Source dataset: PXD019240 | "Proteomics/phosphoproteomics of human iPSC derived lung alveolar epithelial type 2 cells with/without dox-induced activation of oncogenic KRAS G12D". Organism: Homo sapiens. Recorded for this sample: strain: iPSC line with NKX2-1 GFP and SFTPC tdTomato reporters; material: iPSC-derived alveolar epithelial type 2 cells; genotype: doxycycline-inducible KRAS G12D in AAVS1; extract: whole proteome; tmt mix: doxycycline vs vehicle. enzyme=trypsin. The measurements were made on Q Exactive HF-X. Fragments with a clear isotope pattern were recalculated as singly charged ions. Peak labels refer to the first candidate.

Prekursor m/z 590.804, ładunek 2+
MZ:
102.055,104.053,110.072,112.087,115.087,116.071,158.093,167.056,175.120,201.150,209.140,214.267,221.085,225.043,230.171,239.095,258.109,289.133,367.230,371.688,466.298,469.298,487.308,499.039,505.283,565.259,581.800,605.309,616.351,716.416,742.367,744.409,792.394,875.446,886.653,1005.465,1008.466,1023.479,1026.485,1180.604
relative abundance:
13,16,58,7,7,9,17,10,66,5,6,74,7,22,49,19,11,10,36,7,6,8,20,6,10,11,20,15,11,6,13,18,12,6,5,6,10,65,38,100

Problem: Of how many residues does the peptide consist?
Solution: Residues: 7.

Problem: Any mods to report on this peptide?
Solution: Yes. Mods: a TMT 6/10/11-plex tag on K2.

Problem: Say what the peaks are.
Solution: y1 at 175.120, y4 at 565.259, b2 at 487.308, b3 at 616.351, b4 at 744.409, b5 at 875.446, y1-NH3 at 158.093, y2-NH3 at 289.133, b2-H2O at 469.298, a1 at 102.055, a4 at 716.416, precursor-H2O^2 at 581.800, precursor at 1180.604, imm. M at 104.053, imm. R-NH3 at 112.087, whole tag at 230.171

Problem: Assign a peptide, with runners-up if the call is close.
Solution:
  EK(tmt)EQMMR, 98%

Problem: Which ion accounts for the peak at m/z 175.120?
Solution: The peak at m/z 175.120 belongs to y1, i.e. the last residue (R), charge 1+.